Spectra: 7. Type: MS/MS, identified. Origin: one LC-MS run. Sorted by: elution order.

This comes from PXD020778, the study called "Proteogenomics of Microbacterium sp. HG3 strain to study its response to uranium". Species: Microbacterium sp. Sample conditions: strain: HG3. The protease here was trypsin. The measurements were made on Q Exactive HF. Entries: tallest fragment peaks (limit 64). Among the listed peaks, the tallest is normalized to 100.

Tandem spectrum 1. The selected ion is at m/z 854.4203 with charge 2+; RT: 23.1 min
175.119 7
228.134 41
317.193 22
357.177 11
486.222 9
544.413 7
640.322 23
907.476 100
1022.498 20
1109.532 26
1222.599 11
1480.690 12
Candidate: VQEELSDPAVHADAAR [0.99]
Mods: none
Error: +2.1 ppm
Intensity explained: 94%
Observed mass: 1706.826 Da
Order taken from the database: V1-Q2, P8-V10, H11-D13
Peaks accounted for:
175.119: y1
228.134: b2
317.193: y3
357.177: b3
486.222: b4
640.322: y6
907.476: y9
1022.498: y10
1109.532: y11
1480.690: y14

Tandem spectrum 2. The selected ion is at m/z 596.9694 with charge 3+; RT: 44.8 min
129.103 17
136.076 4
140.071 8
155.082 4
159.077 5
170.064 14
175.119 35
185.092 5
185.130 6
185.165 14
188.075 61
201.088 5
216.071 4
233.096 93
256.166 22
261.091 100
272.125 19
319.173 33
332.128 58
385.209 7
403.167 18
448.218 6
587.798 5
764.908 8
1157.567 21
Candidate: MEAALVGEDGRLVEGSR [0.90]
Mods: none
Error: +1.5 ppm
Intensity explained: 76%
Observed mass: 1787.886 Da
Order taken from the database: M1-E2, L5-V6, G7-V13, G15-S16
Peaks accounted for:
175.119: y1
185.130: AL internal
201.088: EA internal
233.096: a2
256.166: AAL internal
261.091: b2
272.125: EAA internal
319.173: y3
332.128: b3
385.209: EAAL internal
403.167: b4
448.218: y4
587.798: y11^2
764.908: y15^2
1157.567: y11-NH3

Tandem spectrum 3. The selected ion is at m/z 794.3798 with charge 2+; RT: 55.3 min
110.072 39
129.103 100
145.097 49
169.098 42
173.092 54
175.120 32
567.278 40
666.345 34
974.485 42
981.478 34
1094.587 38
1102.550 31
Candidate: TASSM(ox)IDTVVGYAEK [0.90]
Mods: oxidation on M5
Error: -3.0 ppm
Intensity explained: 65%
Observed mass: 1586.745 Da
Order taken from the database: T1-A2, S3-M5, D7-V9, G11-K15
Peaks accounted for:
129.103: y1-H2O
145.097: a2
173.092: b2
567.278: y5
666.345: y6
981.478: y9
1094.587: y10

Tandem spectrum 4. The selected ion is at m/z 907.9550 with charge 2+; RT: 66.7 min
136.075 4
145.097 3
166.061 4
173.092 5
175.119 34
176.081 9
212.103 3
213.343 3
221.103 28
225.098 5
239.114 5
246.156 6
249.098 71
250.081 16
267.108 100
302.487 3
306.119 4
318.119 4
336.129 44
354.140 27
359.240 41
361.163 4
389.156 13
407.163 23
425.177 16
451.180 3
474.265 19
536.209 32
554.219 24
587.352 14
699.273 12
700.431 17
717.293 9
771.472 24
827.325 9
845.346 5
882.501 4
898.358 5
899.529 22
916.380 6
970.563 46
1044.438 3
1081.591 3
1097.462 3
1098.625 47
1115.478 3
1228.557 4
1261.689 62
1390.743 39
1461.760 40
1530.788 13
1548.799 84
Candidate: EHSAEYQAQALIDLAR [0.99]
Mods: none
Error: -0.2 ppm
Intensity explained: 89%
Observed mass: 1813.895 Da
Order taken from the database: E1-H2
Peaks accounted for:
136.075: imm(Y)
175.119: y1
225.098: HS internal
239.114: a2
246.156: y2
249.098: b2-H2O
267.108: b2
336.129: b3-H2O
354.140: b3
359.240: y3
407.163: b4-H2O
425.177: b4
451.180: SAEY internal
474.265: y4
536.209: b5-H2O
554.219: b5
587.352: y5
699.273: b6-H2O
700.431: y6
771.472: y7
827.325: b7-H2O
845.346: b7
882.501: y8-NH3
899.529: y8
916.380: b8
970.563: y9
1044.438: b9
1081.591: y10-NH3
1097.462: b10-H2O
1098.625: y10
1115.478: b10
1228.557: b11
1261.689: y11
1390.743: y12
1461.760: y13
1530.788: y14-H2O
1548.799: y14

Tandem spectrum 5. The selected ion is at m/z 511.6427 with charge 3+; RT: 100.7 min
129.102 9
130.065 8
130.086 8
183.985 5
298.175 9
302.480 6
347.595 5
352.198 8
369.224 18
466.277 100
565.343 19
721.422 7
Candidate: TTLIQALAGVVPPPR [0.90]
Mods: none
Error: -1.5 ppm
Intensity explained: 80%
Observed mass: 1531.906 Da
Order taken from the database: T1-A8, G9-V10, P13-R15
Peaks accounted for:
298.175: b3-H2O
352.198: y3-NH3
369.224: y3
466.277: y4
565.343: y5
721.422: y7

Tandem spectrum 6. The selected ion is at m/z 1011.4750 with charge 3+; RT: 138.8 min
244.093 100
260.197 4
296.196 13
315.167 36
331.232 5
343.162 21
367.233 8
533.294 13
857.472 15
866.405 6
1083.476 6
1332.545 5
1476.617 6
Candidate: DAGVPVVAFTELLEDGSSYSEWM(ox)SDAIK [0.90]
Mods: oxidation on M23
Error: +0.8 ppm
Intensity explained: 89%
Observed mass: 3031.403 Da
Order taken from the database: D1-G3, P5-D15, G16-E21, W22-M23, S24-D25, I27-K28
Peaks accounted for:
244.093: b3
260.197: y2
296.196: VPV internal
315.167: a4
331.232: y3
343.162: b4
367.233: PVVA internal
533.294: y5
866.405: y7
1476.617: y13

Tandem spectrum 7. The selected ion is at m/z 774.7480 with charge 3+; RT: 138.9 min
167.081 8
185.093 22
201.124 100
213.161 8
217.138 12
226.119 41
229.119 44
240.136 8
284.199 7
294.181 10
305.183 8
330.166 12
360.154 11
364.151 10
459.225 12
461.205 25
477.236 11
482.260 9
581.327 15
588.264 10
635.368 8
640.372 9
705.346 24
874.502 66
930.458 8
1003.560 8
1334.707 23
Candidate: DIFTEVIVAPSFEPAALEVFK [0.90]
Mods: none
Error: +1.1 ppm
Intensity explained: 83%
Observed mass: 2321.222 Da
Order taken from the database: D1-I2, F3-T4, E5-V6, I7-A9, P10-F12, P14-A16, L17-V19, F20-K21
Peaks accounted for:
167.081: PS-H2O internal
185.093: PS internal
201.124: a2
213.161: VI internal
229.119: b2
240.136: PAA internal
284.199: IVA internal
294.181: y2
330.166: TEV internal
364.151: SFE internal
459.225: b4-H2O
461.205: PSFE internal
477.236: b4
482.260: PAALE internal
581.327: PAALEV internal
588.264: b5-H2O
635.368: y5
705.346: b6
874.502: y8
1003.560: y9
1334.707: y12